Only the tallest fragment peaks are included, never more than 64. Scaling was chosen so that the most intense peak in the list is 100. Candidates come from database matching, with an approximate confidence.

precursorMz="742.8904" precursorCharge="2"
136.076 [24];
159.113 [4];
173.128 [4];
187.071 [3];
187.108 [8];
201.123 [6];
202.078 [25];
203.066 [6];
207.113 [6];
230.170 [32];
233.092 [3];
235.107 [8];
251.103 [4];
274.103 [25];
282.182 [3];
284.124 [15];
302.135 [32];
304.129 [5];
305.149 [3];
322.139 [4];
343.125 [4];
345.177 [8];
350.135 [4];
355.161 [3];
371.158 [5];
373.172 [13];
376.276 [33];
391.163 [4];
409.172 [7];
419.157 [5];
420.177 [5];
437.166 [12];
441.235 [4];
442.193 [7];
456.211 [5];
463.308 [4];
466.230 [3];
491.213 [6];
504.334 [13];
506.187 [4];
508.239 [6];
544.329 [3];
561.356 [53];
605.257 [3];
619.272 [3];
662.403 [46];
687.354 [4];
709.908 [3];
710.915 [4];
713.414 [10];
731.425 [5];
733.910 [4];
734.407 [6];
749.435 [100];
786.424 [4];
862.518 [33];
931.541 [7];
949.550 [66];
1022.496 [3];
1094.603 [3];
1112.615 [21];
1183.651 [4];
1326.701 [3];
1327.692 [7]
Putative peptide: VSDAYSLSTGQK(+229.16) (prob. 0.99)
Elemental formula: C61[13C]4H106N15[15N]O23
Precursor error: -4.0 ppm
Intensity explained: 81%
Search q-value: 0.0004
Source protein: UvrABC system protein A (uvrA, A0A411DID4)
Residues: 119-130
Order not shown by the fragments: V1-S2
Fragment matches: 749.435 (y5); 949.550 (y7); 561.356 (y3); 662.403 (y4); 862.518 (y6); 376.276 (y1); 230.170 (tag ion); 302.135 (b3); 274.103 (int. SDA); 136.076 (Imm-Y); 1112.615 (y8); 284.124 (b3-18); 504.334 (y2); 373.172 (b4); 437.166 (int. SDAY); 345.177 (a4); 187.108 (b2); 235.107 (int. AY); 931.541 (y7-18); 203.066 (int. SD); 207.113 (int. AY-28); 201.123 (int. SL); 304.129 (int. AYS-18); 731.425 (y5-18); 159.113 (a2); 322.139 (int. AYS); 350.135 (int. DAY); 251.103 (int. YS); 173.128 (int. SL-28); 1183.651 (y9); 605.257 (b6-18); 544.329 (y3-17); 1094.603 (y8-18); 233.092 (int. YS-18); 187.071 (int. DA); 355.161 (b4-18)

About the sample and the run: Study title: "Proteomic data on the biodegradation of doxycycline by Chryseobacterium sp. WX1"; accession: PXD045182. The sample was prepared from Chryseobacterium sp. P567. Experimental condition: strain: WX1; material: cells; time: 24 h; medium: doxycycline degradation medium. Protease for the digest: trypsin. How were the spectra acquired? On Orbitrap Exploris 480, using HCD.